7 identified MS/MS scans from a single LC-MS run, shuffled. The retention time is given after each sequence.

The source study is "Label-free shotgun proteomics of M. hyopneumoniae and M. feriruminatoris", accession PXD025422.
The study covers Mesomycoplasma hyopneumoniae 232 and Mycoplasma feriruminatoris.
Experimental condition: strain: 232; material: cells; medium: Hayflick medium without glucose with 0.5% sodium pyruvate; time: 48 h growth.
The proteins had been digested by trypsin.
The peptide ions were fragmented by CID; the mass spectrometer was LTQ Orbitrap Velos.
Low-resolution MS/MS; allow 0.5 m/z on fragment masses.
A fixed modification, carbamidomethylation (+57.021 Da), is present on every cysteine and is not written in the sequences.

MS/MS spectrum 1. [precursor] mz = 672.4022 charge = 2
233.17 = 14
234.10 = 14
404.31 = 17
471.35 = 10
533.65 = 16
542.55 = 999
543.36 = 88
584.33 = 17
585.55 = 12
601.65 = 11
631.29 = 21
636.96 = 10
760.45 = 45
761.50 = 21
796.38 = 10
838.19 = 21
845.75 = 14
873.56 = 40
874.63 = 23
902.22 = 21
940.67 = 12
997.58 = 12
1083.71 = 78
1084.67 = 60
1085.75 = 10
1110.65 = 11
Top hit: FIPLLEQVGISK [0.99]
Fragment matches:
233.17 = 14 <a2>
234.10 = 14 <?>
404.31 = 17 <y4>
471.35 = 10 <b4>
533.65 = 16 <?>
542.55 = 999 <y10++>
543.36 = 88 <?>
584.33 = 17 <?>
585.55 = 12 <?>
601.65 = 11 <?>
631.29 = 21 <y6>
636.96 = 10 <?>
760.45 = 45 <y7>
761.50 = 21 <y7 isotope>
796.38 = 10 <?>
838.19 = 21 <?>
845.75 = 14 <?>
873.56 = 40 <y8>
874.63 = 23 <y8 isotope>
902.22 = 21 <?>
940.67 = 12 <?>
997.58 = 12 <b9>
1083.71 = 78 <y10>
1084.67 = 60 <y10 isotope>
1085.75 = 10 <?>
1110.65 = 11 <b10>
RT: 92.2 min

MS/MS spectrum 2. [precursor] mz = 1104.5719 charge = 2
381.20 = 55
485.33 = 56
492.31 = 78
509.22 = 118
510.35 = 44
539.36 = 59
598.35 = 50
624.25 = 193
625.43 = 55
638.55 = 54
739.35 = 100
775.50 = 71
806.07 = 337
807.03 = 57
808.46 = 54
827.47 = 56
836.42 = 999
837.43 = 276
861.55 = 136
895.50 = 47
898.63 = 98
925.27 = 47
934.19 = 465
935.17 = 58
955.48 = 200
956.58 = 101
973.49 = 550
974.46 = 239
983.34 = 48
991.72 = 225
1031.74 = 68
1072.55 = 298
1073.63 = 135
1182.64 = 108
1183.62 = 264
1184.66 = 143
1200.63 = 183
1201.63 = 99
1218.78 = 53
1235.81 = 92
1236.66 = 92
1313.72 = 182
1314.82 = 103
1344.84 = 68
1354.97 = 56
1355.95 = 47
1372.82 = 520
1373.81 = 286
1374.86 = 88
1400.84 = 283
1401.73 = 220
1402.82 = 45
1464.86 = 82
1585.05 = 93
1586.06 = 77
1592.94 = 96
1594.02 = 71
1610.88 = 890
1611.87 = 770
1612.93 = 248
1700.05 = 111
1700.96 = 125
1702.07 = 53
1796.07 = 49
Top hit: IIDAGQPLSLQVHPDDQYAK [0.99]
Fragment matches:
381.20 = 55 <y3>
485.33 = 56 <?>
492.31 = 78 <y4-NH3>
509.22 = 118 <y4>
510.35 = 44 <y4 isotope>
539.36 = 59 <?>
598.35 = 50 <b6>
624.25 = 193 <y5>
625.43 = 55 <y5 isotope>
638.55 = 54 <?>
739.35 = 100 <y6>
775.50 = 71 <?>
806.07 = 337 <y14++>
807.03 = 57 <?>
808.46 = 54 <b8>
827.47 = 56 <?>
836.42 = 999 <y7>
837.43 = 276 <y7 isotope>
861.55 = 136 <?>
895.50 = 47 <b9>
898.63 = 98 <y16++>
925.27 = 47 <?>
934.19 = 465 <y17++>
935.17 = 58 <?>
955.48 = 200 <y8-H2O>
956.58 = 101 <y8-H2O isotope>
973.49 = 550 <y8>
974.46 = 239 <y8 isotope>
983.34 = 48 <?>
991.72 = 225 <y18++>
1031.74 = 68 <b19++>
1072.55 = 298 <y9>
1073.63 = 135 <y9 isotope>
1182.64 = 108 <y10-H2O>
1183.62 = 264 <y10-NH3>
1184.66 = 143 <y10-NH3 isotope>
1200.63 = 183 <y10>
1201.63 = 99 <y10 isotope>
1218.78 = 53 <b12-NH3>
1235.81 = 92 <b12>
1236.66 = 92 <?>
1313.72 = 182 <y11>
1314.82 = 103 <y11 isotope>
1344.84 = 68 <a13>
1354.97 = 56 <?>
1355.95 = 47 <?>
1372.82 = 520 <b13>
1373.81 = 286 <b13 isotope>
1374.86 = 88 <?>
1400.84 = 283 <y12>
1401.73 = 220 <y12 isotope>
1402.82 = 45 <?>
1464.86 = 82 <?>
1585.05 = 93 <?>
1586.06 = 77 <?>
1592.94 = 96 <y14-H2O>
1594.02 = 71 <y14-H2O isotope>
1610.88 = 890 <y14>
1611.87 = 770 <y14 isotope>
1612.93 = 248 <?>
1700.05 = 111 <b16>
1700.96 = 125 <b16 isotope>
1702.07 = 53 <?>
1796.07 = 49 <y16>
RT: 66.4 min

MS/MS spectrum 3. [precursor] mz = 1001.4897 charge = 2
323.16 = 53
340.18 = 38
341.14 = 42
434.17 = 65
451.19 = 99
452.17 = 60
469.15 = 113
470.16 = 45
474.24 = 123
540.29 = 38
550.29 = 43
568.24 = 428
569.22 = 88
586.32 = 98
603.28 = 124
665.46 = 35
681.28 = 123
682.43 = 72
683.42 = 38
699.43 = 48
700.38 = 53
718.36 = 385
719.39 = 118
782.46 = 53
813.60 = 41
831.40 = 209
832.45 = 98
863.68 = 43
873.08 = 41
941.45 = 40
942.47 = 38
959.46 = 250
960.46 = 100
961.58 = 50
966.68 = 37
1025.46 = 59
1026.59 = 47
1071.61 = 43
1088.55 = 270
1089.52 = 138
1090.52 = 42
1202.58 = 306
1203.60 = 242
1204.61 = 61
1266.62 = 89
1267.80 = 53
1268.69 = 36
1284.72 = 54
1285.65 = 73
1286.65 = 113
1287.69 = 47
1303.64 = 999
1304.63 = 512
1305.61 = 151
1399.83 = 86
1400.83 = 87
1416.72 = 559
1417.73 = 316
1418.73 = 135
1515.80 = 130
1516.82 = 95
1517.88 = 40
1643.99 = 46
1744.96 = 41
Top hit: EQTQVITNEQIDEAIDR [0.99]
Fragment matches:
323.16 = 53 <?>
340.18 = 38 <?>
341.14 = 42 <b3-H2O>
434.17 = 65 <?>
451.19 = 99 <?>
452.17 = 60 <?>
469.15 = 113 <b4-H2O>
470.16 = 45 <?>
474.24 = 123 <y4>
540.29 = 38 <?>
550.29 = 43 <?>
568.24 = 428 <b5-H2O>
569.22 = 88 <?>
586.32 = 98 <b5>
603.28 = 124 <y5>
665.46 = 35 <?>
681.28 = 123 <b6-H2O>
682.43 = 72 <?>
683.42 = 38 <?>
699.43 = 48 <b6>
700.38 = 53 <y6-H2O>
718.36 = 385 <y6>
719.39 = 118 <y6 isotope>
782.46 = 53 <b7-H2O>
813.60 = 41 <?>
831.40 = 209 <y7>
832.45 = 98 <y7 isotope>
863.68 = 43 <?>
873.08 = 41 <y15++>
941.45 = 40 <y8-H2O>
942.47 = 38 <?>
959.46 = 250 <y8>
960.46 = 100 <y8 isotope>
961.58 = 50 <?>
966.68 = 37 <?>
1025.46 = 59 <b9-H2O>
1026.59 = 47 <?>
1071.61 = 43 <y9-NH3>
1088.55 = 270 <y9>
1089.52 = 138 <y9 isotope>
1090.52 = 42 <?>
1202.58 = 306 <y10>
1203.60 = 242 <y10 isotope>
1204.61 = 61 <?>
1266.62 = 89 <b11-H2O>
1267.80 = 53 <b11-H2O isotope>
1268.69 = 36 <?>
1284.72 = 54 <b11>
1285.65 = 73 <y11-H2O>
1286.65 = 113 <y11-NH3>
1287.69 = 47 <y11-NH3 isotope>
1303.64 = 999 <y11>
1304.63 = 512 <y11 isotope>
1305.61 = 151 <?>
1399.83 = 86 <b12>
1400.83 = 87 <b12 isotope>
1416.72 = 559 <y12>
1417.73 = 316 <y12 isotope>
1418.73 = 135 <?>
1515.80 = 130 <y13>
1516.82 = 95 <y13 isotope>
1517.88 = 40 <?>
1643.99 = 46 <y14>
1744.96 = 41 <y15>
RT: 70.1 min

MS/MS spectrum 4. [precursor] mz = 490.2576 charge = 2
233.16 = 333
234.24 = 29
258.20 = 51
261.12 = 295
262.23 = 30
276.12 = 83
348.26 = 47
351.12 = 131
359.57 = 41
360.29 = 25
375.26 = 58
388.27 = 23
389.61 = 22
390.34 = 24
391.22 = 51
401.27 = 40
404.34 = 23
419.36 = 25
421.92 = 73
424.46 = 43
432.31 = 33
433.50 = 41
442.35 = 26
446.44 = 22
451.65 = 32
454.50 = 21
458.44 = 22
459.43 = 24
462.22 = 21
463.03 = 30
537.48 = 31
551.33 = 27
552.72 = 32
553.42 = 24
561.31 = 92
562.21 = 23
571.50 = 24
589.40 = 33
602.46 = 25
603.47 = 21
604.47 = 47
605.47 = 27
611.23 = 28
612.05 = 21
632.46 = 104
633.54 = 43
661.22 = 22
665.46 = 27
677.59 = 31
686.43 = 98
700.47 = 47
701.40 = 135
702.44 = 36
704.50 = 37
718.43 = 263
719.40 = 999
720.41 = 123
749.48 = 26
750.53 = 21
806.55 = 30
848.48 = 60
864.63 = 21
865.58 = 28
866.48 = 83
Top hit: IFSAAVDEK [0.99]
Fragment matches:
233.16 = 333 <a2>
234.24 = 29 <?>
258.20 = 51 <y2-H2O>
261.12 = 295 <b2>
262.23 = 30 <?>
276.12 = 83 <y2>
348.26 = 47 <b3>
351.12 = 131 <y7-H2O++>
359.57 = 41 <?>
360.29 = 25 <?>
375.26 = 58 <?>
388.27 = 23 <?>
389.61 = 22 <?>
390.34 = 24 <?>
391.22 = 51 <y3>
401.27 = 40 <b4-H2O>
404.34 = 23 <?>
419.36 = 25 <b4>
421.92 = 73 <?>
424.46 = 43 <?>
432.31 = 33 <?>
433.50 = 41 <?>
442.35 = 26 <?>
446.44 = 22 <?>
451.65 = 32 <?>
454.50 = 21 <?>
458.44 = 22 <?>
459.43 = 24 <?>
462.22 = 21 <?>
463.03 = 30 <?>
537.48 = 31 <?>
551.33 = 27 <?>
552.72 = 32 <?>
553.42 = 24 <?>
561.31 = 92 <y5>
562.21 = 23 <y5 isotope>
571.50 = 24 <?>
589.40 = 33 <b6>
602.46 = 25 <?>
603.47 = 21 <?>
604.47 = 47 <?>
605.47 = 27 <?>
611.23 = 28 <?>
612.05 = 21 <?>
632.46 = 104 <y6>
633.54 = 43 <y6 isotope>
661.22 = 22 <?>
665.46 = 27 <?>
677.59 = 31 <?>
686.43 = 98 <b7-H2O>
700.47 = 47 <?>
701.40 = 135 <y7-H2O>
702.44 = 36 <?>
704.50 = 37 <b7>
718.43 = 263 <?>
719.40 = 999 <y7>
720.41 = 123 <y7 isotope>
749.48 = 26 <?>
750.53 = 21 <?>
806.55 = 30 <?>
848.48 = 60 <y8-H2O>
864.63 = 21 <?>
865.58 = 28 <?>
866.48 = 83 <y8>
RT: 42.5 min

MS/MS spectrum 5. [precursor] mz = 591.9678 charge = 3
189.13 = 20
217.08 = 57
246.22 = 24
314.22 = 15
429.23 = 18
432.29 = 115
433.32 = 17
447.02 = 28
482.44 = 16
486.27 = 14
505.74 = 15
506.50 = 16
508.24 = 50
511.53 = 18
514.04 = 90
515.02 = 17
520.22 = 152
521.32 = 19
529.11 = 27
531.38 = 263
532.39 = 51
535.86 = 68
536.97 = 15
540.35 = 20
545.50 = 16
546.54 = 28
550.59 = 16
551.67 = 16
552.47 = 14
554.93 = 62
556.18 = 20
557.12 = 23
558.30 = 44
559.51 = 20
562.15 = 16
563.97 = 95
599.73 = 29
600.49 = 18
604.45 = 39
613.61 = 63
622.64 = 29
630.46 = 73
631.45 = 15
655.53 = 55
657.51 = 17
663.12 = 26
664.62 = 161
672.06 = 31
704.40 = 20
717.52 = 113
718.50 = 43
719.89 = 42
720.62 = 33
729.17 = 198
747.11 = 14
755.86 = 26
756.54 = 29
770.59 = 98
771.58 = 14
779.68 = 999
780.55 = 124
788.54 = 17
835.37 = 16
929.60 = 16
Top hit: SETEEKPAGGASVVGEVK [0.99]
Fragment matches:
189.13 = 20 <a2>
217.08 = 57 <b2>
246.22 = 24 <y2>
314.22 = 15 <?>
429.23 = 18 <?>
432.29 = 115 <y4>
433.32 = 17 <y4 isotope>
447.02 = 28 <?>
482.44 = 16 <?>
486.27 = 14 <?>
505.74 = 15 <?>
506.50 = 16 <?>
508.24 = 50 <?>
511.53 = 18 <?>
514.04 = 90 <y16-H2O+++>
515.02 = 17 <?>
520.22 = 152 <y16+++ or b11-H2O++>
521.32 = 19 <?>
529.11 = 27 <?>
531.38 = 263 <y5>
532.39 = 51 <y5 isotope>
535.86 = 68 <y12++>
536.97 = 15 <?>
540.35 = 20 <?>
545.50 = 16 <?>
546.54 = 28 <?>
550.59 = 16 <?>
551.67 = 16 <?>
552.47 = 14 <?>
554.93 = 62 <?>
556.18 = 20 <?>
557.12 = 23 <?>
558.30 = 44 <b5-H2O>
559.51 = 20 <?>
562.15 = 16 <?>
563.97 = 95 <b12-H2O++>
599.73 = 29 <?>
600.49 = 18 <?>
604.45 = 39 <?>
613.61 = 63 <?>
622.64 = 29 <?>
630.46 = 73 <y6>
631.45 = 15 <y6 isotope>
655.53 = 55 <?>
657.51 = 17 <?>
663.12 = 26 <?>
664.62 = 161 <y14++>
672.06 = 31 <b14++>
704.40 = 20 <?>
717.52 = 113 <y7>
718.50 = 43 <y7 isotope>
719.89 = 42 <?>
720.62 = 33 <?>
729.17 = 198 <y15++>
747.11 = 14 <?>
755.86 = 26 <b16-H2O++>
756.54 = 29 <?>
770.59 = 98 <y16-H2O++ or y8-H2O>
771.58 = 14 <?>
779.68 = 999 <y16++>
780.55 = 124 <?>
788.54 = 17 <?>
835.37 = 16 <?>
929.60 = 16 <?>
RT: 36.8 min

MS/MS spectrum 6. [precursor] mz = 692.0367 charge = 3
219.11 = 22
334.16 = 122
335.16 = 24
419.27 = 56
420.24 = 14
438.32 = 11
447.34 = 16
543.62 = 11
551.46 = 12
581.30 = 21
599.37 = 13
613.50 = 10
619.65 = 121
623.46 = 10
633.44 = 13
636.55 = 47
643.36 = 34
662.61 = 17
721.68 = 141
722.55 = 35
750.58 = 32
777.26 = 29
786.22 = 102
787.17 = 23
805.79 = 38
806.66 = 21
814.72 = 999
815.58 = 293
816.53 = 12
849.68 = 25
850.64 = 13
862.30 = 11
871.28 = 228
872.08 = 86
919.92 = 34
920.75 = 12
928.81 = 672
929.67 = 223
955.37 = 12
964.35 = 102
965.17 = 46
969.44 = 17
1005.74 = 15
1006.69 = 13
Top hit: FADIGEGLHEGVVAQIYKK [0.99]
Fragment matches:
219.11 = 22 <b2>
334.16 = 122 <b3>
335.16 = 24 <?>
419.27 = 56 <?>
420.24 = 14 <?>
438.32 = 11 <?>
447.34 = 16 <?>
543.62 = 11 <?>
551.46 = 12 <?>
581.30 = 21 <y16+++>
599.37 = 13 <?>
613.50 = 10 <?>
619.65 = 121 <y17+++>
623.46 = 10 <?>
633.44 = 13 <?>
636.55 = 47 <y11++>
643.36 = 34 <?>
662.61 = 17 <?>
721.68 = 141 <y13++>
722.55 = 35 <?>
750.58 = 32 <y6>
777.26 = 29 <?>
786.22 = 102 <y14++>
787.17 = 23 <?>
805.79 = 38 <?>
806.66 = 21 <?>
814.72 = 999 <y15++>
815.58 = 293 <?>
816.53 = 12 <?>
849.68 = 25 <y7>
850.64 = 13 <y7 isotope>
862.30 = 11 <?>
871.28 = 228 <y16++>
872.08 = 86 <?>
919.92 = 34 <?>
920.75 = 12 <?>
928.81 = 672 <y17++>
929.67 = 223 <?>
955.37 = 12 <?>
964.35 = 102 <y18++>
965.17 = 46 <?>
969.44 = 17 <?>
1005.74 = 15 <?>
1006.69 = 13 <?>
RT: 71.7 min

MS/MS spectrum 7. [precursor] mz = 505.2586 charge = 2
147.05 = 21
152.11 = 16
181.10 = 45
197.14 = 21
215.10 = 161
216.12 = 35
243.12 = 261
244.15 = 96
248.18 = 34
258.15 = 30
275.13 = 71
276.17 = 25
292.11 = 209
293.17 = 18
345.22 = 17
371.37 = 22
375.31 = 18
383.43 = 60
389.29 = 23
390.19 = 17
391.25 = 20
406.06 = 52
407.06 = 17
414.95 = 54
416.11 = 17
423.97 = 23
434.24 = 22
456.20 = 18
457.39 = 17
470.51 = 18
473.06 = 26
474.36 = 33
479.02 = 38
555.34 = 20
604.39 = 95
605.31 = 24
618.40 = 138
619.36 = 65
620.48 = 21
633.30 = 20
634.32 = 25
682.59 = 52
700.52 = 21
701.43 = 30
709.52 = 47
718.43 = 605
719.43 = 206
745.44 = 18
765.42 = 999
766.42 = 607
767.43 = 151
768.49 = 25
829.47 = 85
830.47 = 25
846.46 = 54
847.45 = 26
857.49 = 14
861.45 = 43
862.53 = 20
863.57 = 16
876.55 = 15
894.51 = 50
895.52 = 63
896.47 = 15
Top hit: YQNLGWTK [0.99]
Fragment matches:
147.05 = 21 <y1>
152.11 = 16 <?>
181.10 = 45 <?>
197.14 = 21 <?>
215.10 = 161 <?>
216.12 = 35 <?>
243.12 = 261 <?>
244.15 = 96 <?>
248.18 = 34 <y2>
258.15 = 30 <?>
275.13 = 71 <b2-NH3>
276.17 = 25 <?>
292.11 = 209 <b2>
293.17 = 18 <?>
345.22 = 17 <?>
371.37 = 22 <?>
375.31 = 18 <?>
383.43 = 60 <?>
389.29 = 23 <b3-NH3>
390.19 = 17 <?>
391.25 = 20 <?>
406.06 = 52 <b3>
407.06 = 17 <b3 isotope>
414.95 = 54 <?>
416.11 = 17 <?>
423.97 = 23 <?>
434.24 = 22 <y3>
456.20 = 18 <?>
457.39 = 17 <?>
470.51 = 18 <?>
473.06 = 26 <?>
474.36 = 33 <?>
479.02 = 38 <?>
555.34 = 20 <?>
604.39 = 95 <y5>
605.31 = 24 <y5 isotope>
618.40 = 138 <?>
619.36 = 65 <?>
620.48 = 21 <?>
633.30 = 20 <?>
634.32 = 25 <?>
682.59 = 52 <?>
700.52 = 21 <?>
701.43 = 30 <y6-NH3>
709.52 = 47 <?>
718.43 = 605 <y6>
719.43 = 206 <y6 isotope>
745.44 = 18 <?>
765.42 = 999 <?>
766.42 = 607 <?>
767.43 = 151 <?>
768.49 = 25 <?>
829.47 = 85 <y7-NH3>
830.47 = 25 <y7-NH3 isotope>
846.46 = 54 <?>
847.45 = 26 <?>
857.49 = 14 <?>
861.45 = 43 <?>
862.53 = 20 <?>
863.57 = 16 <?>
876.55 = 15 <?>
894.51 = 50 <?>
895.52 = 63 <?>
896.47 = 15 <?>
RT: 51.3 min